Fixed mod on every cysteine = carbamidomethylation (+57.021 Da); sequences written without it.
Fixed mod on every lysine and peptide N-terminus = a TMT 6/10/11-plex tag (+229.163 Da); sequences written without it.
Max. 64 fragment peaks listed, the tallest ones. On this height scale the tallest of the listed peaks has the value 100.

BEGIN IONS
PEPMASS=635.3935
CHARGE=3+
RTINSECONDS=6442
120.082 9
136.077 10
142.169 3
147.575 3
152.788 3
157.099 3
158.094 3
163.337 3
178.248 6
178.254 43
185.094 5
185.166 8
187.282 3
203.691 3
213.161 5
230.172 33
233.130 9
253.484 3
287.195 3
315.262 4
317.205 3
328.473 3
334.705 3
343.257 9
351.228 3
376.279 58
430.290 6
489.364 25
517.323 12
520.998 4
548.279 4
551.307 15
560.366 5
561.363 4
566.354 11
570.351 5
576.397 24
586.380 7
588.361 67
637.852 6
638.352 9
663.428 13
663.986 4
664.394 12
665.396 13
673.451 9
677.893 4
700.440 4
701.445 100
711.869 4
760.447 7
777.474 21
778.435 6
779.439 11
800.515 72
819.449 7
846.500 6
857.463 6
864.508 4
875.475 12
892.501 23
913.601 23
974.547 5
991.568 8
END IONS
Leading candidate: LSSAIVLVDNSSLK
Estimated probability: 99%
Modifications: only the fixed ones | Calculated mass: 1903.1396 Da | Error: +10.0 ppm | Intensity explained: 68% | Backbone bonds with an ion: 13 of 13 | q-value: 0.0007
Fragment assignments: 185.166 -> int(IV-CO), 213.161 -> int(IV), 230.172 -> tag ion, 315.262 -> a1+, 343.257 -> b1+, 376.279 -> y1+, 430.290 -> b2+, 489.364 -> y2+, 517.323 -> b3+, 560.366 -> a4+, 570.351 -> b4-H2O+, 576.397 -> y3+, 588.361 -> b4+, 663.428 -> y4+, 673.451 -> a5+, 701.445 -> b5+, 760.447 -> y5-NH3+, 777.474 -> y5+, 800.515 -> b6+, 875.475 -> y6-NH3+, 892.501 -> y6+, 913.601 -> b7+, 974.547 -> y7-NH3+, 991.568 -> y7+

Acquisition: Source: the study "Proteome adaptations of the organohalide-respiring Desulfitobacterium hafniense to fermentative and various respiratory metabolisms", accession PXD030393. Sample from Desulfitobacterium hafniense DCB-2. Sample details: strain: DCB-2; material: cells; extract: OFF-Gel peptide fraction; fraction: 06. Protein cleavage by trypsin. Instrument and fragmentation method: Orbitrap Fusion Lumos, HCD.